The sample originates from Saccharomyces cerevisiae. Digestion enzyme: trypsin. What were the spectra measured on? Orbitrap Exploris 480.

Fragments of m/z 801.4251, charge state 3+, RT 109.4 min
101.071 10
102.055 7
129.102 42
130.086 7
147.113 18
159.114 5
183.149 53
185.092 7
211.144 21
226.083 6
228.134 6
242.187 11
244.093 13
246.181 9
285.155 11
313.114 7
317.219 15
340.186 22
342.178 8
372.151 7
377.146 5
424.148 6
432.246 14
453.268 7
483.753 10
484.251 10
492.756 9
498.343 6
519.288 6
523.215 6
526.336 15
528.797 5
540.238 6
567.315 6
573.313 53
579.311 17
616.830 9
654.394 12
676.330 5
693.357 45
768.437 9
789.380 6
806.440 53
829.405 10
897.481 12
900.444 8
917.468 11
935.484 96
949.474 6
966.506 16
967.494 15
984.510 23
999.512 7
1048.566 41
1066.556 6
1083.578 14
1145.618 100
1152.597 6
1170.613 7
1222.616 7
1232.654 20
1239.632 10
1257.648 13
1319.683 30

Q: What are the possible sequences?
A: LKNAVQNESVSSPIELNFDAVK
Probability correct: 99%
Also possible: n/a

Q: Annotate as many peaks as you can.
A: 1145.618 = y10, 935.484 = y8, 806.440 = y7, 573.313 = y10(2+), 183.149 = int PI-CO, 693.357 = y6, 129.102 = y1-H2O, 1048.566 = y9, 1319.683 = y12, 984.510 = b9, 340.186 = int PIE, 211.144 = int PI, 1232.654 = y11, 147.113 = y1, 579.311 = y5, 966.506 = b9-H2O, 526.336 = b5, 967.494 = b9-NH3, 317.219 = y3, 432.246 = y4, 1083.578 = b10, 1257.648 = b12, 244.093 = int NE, 654.394 = b6, 897.481 = b8, 285.155 = int NAV, 917.468 = y8-H2O, 242.187 = b2, 484.251 = b9-NH3(2+), 1239.632 = b12-H2O, 101.071 = Q immonium, 483.753 = b9-H2O(2+), 616.830 = y11(2+), 492.756 = b9(2+), 768.437 = b7, 246.181 = y2, 342.178 = int VQN, 102.055 = E immonium, 372.151 = int QNE, 130.086 = y1-NH3, 453.268 = int PIEL, 1170.613 = b11, 185.092 = int SP, 567.315 = int PIELN, 1152.597 = b11-H2O, 228.134 = int VQ, 498.343 = a5, 1066.556 = b10-NH3, 226.083 = int NE-H2O, 676.330 = y6-NH3, 377.146 = int NFD, 159.114 = y3(2+)

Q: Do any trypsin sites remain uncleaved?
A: missed=1; after K2.

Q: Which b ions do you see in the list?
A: b2, b5, b6, b7, b8, b9, b10, b11 and b12.

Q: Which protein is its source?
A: Cytochrome b-c1 complex subunit 2, mitochondrial (QCR2, P07257), residues 323 to 344.